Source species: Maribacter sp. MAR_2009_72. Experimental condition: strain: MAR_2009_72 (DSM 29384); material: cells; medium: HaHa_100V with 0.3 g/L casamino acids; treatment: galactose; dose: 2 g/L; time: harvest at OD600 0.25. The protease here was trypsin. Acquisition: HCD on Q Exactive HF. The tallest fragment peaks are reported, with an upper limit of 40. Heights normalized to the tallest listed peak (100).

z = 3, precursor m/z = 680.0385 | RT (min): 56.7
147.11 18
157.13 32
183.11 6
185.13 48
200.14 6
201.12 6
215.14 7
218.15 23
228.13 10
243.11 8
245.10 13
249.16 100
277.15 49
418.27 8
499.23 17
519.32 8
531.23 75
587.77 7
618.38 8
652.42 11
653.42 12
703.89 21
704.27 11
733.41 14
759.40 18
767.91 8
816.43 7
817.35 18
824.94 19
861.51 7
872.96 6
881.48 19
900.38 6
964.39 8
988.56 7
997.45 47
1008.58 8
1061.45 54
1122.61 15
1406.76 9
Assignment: LYLNQGNLNFKDVTSIAK (99%)
Chemical formula: C92H148N24O28
Monoisotopic mass: 2037.0895 Da
Explained intensity: 61%
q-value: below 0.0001
Fragment ions: 147.11 -> y1+, 157.13 -> internal IA-CO, 185.13 -> internal IA, 200.14 -> y2-H2O+, 201.12 -> y2-NH3+, 218.15 -> y2+, 228.13 -> internal LN, 243.11 -> internal NQ, 249.16 -> a2+, 277.15 -> b2+, 418.27 -> y4+, 519.32 -> y5+, 618.38 -> y6+, 703.89 -> y13++, 733.41 -> y7+, 759.40 -> y14-NH3++, 767.91 -> y14++, 816.43 -> y15-NH3++, 824.94 -> y15++, 861.51 -> y8+, 872.96 -> y16-NH3++, 881.48 -> y16++, 1008.58 -> y9+, 1122.61 -> y10+, 1406.76 -> y13+